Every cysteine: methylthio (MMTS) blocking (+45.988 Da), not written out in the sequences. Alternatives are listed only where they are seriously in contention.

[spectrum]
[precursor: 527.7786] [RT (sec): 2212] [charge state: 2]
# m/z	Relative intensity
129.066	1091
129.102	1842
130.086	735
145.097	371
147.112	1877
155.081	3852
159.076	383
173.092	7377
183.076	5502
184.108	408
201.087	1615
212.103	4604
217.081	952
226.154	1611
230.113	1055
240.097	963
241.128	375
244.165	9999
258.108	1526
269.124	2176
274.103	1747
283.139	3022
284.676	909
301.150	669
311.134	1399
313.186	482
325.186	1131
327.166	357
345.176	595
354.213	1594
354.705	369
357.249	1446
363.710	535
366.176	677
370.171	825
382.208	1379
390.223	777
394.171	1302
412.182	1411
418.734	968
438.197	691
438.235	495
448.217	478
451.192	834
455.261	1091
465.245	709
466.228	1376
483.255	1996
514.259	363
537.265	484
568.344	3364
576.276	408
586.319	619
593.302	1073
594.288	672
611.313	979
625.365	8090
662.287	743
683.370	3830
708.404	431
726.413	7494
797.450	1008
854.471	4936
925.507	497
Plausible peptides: {"EAGATGPNLPK": "very strong"}
Molecular formula: C45H75N13O16; Precursor error: -2.7 ppm; Cleavages seen: 9 of 10; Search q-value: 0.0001; Source protein: Mechanosensitive ion channel MscS domain-containing protein (AXG93_1774s1370, A0A176W1U8); Protein positions: 687-697; Observed mass: 1053.543 Da; Order not fixed by the main ion series: P7-N8
Peak identities: y2 244.165, y6 625.365, y7 726.413, a2 173.092, b2-H2O 183.076, y9 854.471, internal PN 212.103, internal GP 155.081, y5 568.344, internal GPN 269.124, y1 147.112, y1-H2O 129.102, b2 201.087, y2-H2O 226.154, b3 258.108, y3 357.249, b5-H2O 412.182, b4-H2O 311.134, internal GPNL 382.208, internal PNL 325.186, internal AG 129.066, a3 230.113, y8 797.450, y9-H2O^2 418.734, b3-H2O 240.097, y5^2 284.676, internal TGPN 370.171, y8-H2O^2 390.223, y1-NH3 130.086, internal AGAT 301.150, y7^2 363.710, y10 925.507, y6^2 313.186, y7-H2O 708.404, internal PN-CO 184.108, internal TG 159.076, y7-H2O^2 354.705, internal ATGP 327.166

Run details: The sample was obtained from Marchantia polymorpha. The enzyme used for digestion was trypsin. Instrument: Orbitrap Exploris 480, HCD.